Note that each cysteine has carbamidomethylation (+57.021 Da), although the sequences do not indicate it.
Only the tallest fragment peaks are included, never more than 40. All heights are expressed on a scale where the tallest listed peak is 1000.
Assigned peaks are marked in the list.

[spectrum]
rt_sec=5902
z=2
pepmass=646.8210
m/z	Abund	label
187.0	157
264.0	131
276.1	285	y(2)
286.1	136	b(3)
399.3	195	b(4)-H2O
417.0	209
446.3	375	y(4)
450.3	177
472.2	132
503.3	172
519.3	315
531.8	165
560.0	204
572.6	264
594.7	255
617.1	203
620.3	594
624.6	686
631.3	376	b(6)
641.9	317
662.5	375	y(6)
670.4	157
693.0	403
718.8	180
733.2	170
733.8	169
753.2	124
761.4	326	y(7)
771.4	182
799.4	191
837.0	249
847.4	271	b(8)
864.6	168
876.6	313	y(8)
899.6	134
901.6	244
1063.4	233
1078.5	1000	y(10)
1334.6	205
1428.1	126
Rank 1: TIAMDVTDGLTR (99%)
PTMs: none | Molecular formula: C53H93N15O20S | Error: -13.0 ppm | Share of listed intensity explained: 35% | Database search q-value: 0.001 | Protein match: ATP synthase subunit beta (atpD, A0A975BXK7) | Location: 61-72 | Species: Desulfonema magnum | Residues whose order the peaks leave open: T1-I2, T7-D8, G9-L10, T11-R12

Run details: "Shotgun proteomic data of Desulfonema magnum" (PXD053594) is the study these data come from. The sample was obtained from Desulfonema magnum str. Montpellier. The sample: material: cells; medium: propionate; extract: whole-cell lysate, in-solution tryptic digest (shotgun). Proteins were subjected to digestion with trypsin. Mass spectrometer: Bruker Daltonics amaZon series. Fragments were measured at unit resolution, so match them within 0.5 m/z.